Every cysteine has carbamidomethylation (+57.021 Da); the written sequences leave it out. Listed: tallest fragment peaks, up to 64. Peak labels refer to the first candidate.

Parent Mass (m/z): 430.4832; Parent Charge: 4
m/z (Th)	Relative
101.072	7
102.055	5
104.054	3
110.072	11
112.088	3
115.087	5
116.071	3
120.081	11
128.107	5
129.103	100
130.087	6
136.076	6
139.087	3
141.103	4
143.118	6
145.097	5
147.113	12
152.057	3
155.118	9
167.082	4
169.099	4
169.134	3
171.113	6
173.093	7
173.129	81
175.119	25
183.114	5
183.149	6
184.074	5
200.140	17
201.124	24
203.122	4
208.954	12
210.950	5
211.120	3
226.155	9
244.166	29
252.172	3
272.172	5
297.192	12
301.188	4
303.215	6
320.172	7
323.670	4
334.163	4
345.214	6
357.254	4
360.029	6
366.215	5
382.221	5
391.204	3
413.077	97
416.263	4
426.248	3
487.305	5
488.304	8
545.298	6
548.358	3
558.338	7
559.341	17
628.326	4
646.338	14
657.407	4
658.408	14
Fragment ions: 129.103 [y1-H2O]; 173.129 [a2]; 244.166 [y2]; 201.124 [b2]; 646.338 [y6]; 147.113 [y1]; 297.192 [int AKP]; 226.155 [y2-H2O]; 488.304 [b10-H3PO4^2+]; 130.087 [y1-NH3]; 345.214 [y3]; 545.298 [y5]; 102.055 [immonium E]; 183.114 [b2-H2O]; 628.326 [y6-H2O]
Sequence: TVAKPAKS[+79.9663]PITAETPK, fairly confident
Chemical formula: C73H128N19O26P | Calculated monoisotopic mass: 1717.9016 Da | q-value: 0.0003 | From protein: Mucin-7 (NCU02952, Q7SHF2) | Protein positions: 212-227 | Species: Neurospora crassa | Stretches of unproven order: T1-V2, A3-I10, A12-E13

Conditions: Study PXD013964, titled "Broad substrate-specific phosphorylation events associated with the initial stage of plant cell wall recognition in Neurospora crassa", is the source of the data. The biological material was derived from Neurospora crassa. The sample: strain: FGSC 2489; genotype: wild type; medium: Vogel's salts, pre-grown on 2% sucrose; treatment: cellobiose; dose: 0.5%; time: 2 minute; extract: IMAC phosphopeptide enrichment. The digestion used trypsin. The spectra were recorded on Q Exactive.